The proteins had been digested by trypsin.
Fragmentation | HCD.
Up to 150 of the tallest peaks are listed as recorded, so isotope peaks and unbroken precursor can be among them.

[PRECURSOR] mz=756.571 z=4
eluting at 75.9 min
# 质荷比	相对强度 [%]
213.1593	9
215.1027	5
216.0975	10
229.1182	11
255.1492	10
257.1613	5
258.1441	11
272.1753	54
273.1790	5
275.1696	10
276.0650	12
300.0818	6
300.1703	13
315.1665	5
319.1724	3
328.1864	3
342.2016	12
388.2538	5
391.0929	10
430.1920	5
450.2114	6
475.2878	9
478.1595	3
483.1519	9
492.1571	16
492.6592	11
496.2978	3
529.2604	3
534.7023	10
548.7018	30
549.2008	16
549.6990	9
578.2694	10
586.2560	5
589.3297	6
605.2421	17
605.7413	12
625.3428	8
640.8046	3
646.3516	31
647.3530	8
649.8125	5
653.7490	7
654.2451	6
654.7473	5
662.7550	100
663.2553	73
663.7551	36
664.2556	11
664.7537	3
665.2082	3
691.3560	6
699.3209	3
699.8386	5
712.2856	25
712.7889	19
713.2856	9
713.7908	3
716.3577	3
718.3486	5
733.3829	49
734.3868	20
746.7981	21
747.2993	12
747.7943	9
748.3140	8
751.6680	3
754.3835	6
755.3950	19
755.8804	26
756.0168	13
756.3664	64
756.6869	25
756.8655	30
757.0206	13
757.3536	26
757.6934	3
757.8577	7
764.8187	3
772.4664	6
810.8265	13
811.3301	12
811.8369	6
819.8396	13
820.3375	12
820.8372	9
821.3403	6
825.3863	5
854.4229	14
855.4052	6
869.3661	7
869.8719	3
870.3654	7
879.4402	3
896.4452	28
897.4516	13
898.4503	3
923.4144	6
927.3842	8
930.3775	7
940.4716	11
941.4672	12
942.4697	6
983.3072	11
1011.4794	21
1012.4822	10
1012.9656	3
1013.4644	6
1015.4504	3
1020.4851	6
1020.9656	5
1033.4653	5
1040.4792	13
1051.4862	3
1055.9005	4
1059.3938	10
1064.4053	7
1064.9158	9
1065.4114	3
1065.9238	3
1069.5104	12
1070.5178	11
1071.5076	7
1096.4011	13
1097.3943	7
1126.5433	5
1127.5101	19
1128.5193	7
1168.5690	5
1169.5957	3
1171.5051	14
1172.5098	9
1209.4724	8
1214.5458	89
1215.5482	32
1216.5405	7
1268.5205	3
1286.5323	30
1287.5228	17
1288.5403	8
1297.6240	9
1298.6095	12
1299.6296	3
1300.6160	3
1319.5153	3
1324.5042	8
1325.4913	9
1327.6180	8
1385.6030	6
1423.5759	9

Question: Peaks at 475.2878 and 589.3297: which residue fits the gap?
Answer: A residue mass of 114.0429, that of asparagine (N), matches the observed gap of 114.0419.

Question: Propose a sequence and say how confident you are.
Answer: C[Carbamidomethyl]DDHHC[Carbamidomethyl]SALLDVSQVDC[Carbamidomethyl]DYSGNSIQK
Probability correct: 0.99

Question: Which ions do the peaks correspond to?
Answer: 215.1027: internal DV; 216.0975: internal SQ; 229.1182: internal LD; 257.1613: y2-18; 258.1441: y2-17; 275.1696: y2; 276.0650: b2; 315.1665: y6-17^2; 328.1864: internal LDV; 388.2538: y3; 391.0929: b3; 430.1920: internal DVSQ; 475.2878: y4; 483.1519: b8-18^2; 492.1571: b8^2; 492.6592: b8^2 13C; 548.7018: b9^2; 549.2008: b9^2 13C; 549.6990: b9^2 13C2; 586.2560: y10^2; 589.3297: y5; 605.2421: b10^2; 605.7413: b10^2 13C; 646.3516: y6; 647.3530: y6 13C; 653.7490: b11-18^2; 654.2451: b11-18^2 13C; 654.7473: b11-18^2 13C2; 662.7550: b11^2; 663.2553: b11^2 13C; 663.7551: b11^2 13C2; 664.2556: b11^2 13C3; 665.2082: b5; 712.2856: b12^2; 712.7889: b12^2 13C; 713.2856: b12^2 13C2; 713.7908: b12^2 13C3; 716.3577: y7-17; 733.3829: y7; 734.3868: y7 13C; 746.7981: b13-18^2; 747.2993: b13-18^2 13C; 747.7943: b13-18^2 13C2; 810.8265: b14-18^2; 811.3301: b14-18^2 13C; 811.8369: b14-18^2 13C2; 819.8396: b14^2; 820.3375: b14^2 13C; 820.8372: b14^2 13C2; 821.3403: b14^2 13C3; 869.3661: b15^2; 869.8719: b15^2 13C; 896.4452: y8; 897.4516: y8 13C; 898.4503: y8 13C2; 983.3072: b8; 1011.4794: y9; 1012.4822: y9 13C; 1055.9005: b18-17^2; 1064.4053: b18^2; 1064.9158: b18^2 13C; 1065.4114: b18^2 13C2; 1096.4011: b9; 1171.5051: y10; 1172.5098: y10 13C; 1209.4724: b10; 1268.5205: y11-18; 1286.5323: y11; 1324.5042: b11; 1385.6030: y12; 1423.5759: b12
Likely also present: LVEVEWEEHLAR/2 at m/z 755.39, with 213.1593: b2; 342.2016: b3; 496.2978: y4; 625.3428: y5; 754.3835: y6; 1069.5104: y8; 1168.5690: y9; 1297.6240: y10